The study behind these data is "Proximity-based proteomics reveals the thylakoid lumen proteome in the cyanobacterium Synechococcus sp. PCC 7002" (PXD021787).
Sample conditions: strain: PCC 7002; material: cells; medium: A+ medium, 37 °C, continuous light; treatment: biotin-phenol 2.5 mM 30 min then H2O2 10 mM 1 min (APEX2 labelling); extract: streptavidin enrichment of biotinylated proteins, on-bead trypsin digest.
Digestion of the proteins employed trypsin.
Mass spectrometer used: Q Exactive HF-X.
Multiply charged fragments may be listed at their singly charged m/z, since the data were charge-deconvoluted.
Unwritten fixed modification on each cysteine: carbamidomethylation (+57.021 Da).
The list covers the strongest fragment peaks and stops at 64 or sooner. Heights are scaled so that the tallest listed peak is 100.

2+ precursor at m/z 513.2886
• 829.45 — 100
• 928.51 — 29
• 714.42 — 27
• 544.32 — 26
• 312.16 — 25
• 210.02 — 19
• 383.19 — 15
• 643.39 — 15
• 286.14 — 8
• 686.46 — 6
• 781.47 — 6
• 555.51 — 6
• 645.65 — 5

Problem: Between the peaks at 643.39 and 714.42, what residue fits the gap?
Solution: Gap of 71.03 observed, consistent with residue mass 71.04 for alanine (A).

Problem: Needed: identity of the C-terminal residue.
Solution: Residue: arginine (R).

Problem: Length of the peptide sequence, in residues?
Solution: Peptide length = 10 residues.

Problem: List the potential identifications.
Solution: PVDAVAQAVR
Confidence in the match: 99%

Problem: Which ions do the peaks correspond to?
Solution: 544.32 [y5]; 643.39 [y6]; 714.42 [y7]; 829.45 [y8]; 928.51 [y9]; 312.16 [b3]; 383.19 [b4]; 286.14 [internal-VDA]